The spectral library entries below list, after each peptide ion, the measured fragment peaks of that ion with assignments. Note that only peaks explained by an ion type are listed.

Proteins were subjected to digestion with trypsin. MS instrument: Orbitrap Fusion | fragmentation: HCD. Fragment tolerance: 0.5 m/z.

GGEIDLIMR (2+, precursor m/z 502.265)
  [115.10, 27%] = b2
  [158.13, 5%] = y1-NH3
  [175.17, 22%] = y1
  [216.15, 7%] = a3
  [244.14, 36%] = b3
  [289.19, 5%] = y2-NH3
  [306.22, 18%] = y2
  [329.24, 6%] = a4
  [357.26, 4%] = b4
  [402.31, 4%] = y3-NH3
  [419.29, 21%] = y3
  [420.26, 5%] = y3 isotope
  [472.24, 5%] = b5
  [532.45, 42%] = y4
  [533.45, 14%] = y4 isotope
  [630.40, 4%] = y5-NH3
  [647.42, 100%] = y5
  [648.42, 38%] = y5 isotope
  [760.49, 44%] = y6
  [761.48, 20%] = y6 isotope
  [871.50, 4%] = y7-H2O
  [889.55, 16%] = y7
  [890.52, 12%] = y7 isotope
Confidence: 99%